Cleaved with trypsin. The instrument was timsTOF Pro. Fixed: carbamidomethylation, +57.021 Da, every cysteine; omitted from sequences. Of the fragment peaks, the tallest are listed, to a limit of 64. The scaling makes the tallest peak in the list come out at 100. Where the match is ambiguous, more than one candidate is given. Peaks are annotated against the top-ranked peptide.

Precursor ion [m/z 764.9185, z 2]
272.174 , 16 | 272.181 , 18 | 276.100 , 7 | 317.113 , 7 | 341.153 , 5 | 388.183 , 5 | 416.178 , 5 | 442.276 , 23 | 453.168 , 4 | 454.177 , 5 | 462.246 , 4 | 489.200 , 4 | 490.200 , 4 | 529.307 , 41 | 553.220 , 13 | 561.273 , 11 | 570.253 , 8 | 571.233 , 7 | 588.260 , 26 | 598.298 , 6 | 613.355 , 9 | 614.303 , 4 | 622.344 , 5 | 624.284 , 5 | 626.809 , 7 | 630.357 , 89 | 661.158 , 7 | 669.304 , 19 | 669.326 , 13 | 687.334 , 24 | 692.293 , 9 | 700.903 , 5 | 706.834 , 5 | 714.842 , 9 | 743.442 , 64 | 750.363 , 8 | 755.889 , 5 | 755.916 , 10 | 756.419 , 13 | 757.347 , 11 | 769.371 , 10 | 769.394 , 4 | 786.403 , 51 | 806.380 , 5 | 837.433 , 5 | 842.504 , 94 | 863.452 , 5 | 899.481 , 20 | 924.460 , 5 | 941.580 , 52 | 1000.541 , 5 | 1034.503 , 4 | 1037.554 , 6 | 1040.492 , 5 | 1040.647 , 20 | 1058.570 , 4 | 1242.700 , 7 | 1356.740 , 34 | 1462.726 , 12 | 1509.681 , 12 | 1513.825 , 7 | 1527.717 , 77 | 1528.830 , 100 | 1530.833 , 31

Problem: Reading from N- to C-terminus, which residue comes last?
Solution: Arginine, written R.

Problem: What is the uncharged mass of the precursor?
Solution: Subtract 1.00728 from the m/z and multiply the result by 2: 1527.822 Da.

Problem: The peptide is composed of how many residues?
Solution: 15 residues in total.

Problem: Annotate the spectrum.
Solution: {"y2": 272.174, "y4": 442.276, "y5": 529.307, "y6": 630.357, "y7": 743.442, "y8": 842.504, "y9": 941.580, "y10": 1040.647, "y12": 1242.700, "y13": 1356.740, "b5": 489.200, "b6": 588.260, "b7": 687.334, "b8": 786.403, "b9": 899.481, "b10": 1000.541, "b6-18": 570.253, "b6-17": 571.233, "b7-18": 669.326, "b8-17": 769.371, "p-18^2": 755.916, "p-17^2": 756.419, "p": 1528.830, "int NSDV": 416.178}

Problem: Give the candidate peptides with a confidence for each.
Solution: TANSDVVVITSGIPR (confident, 99%)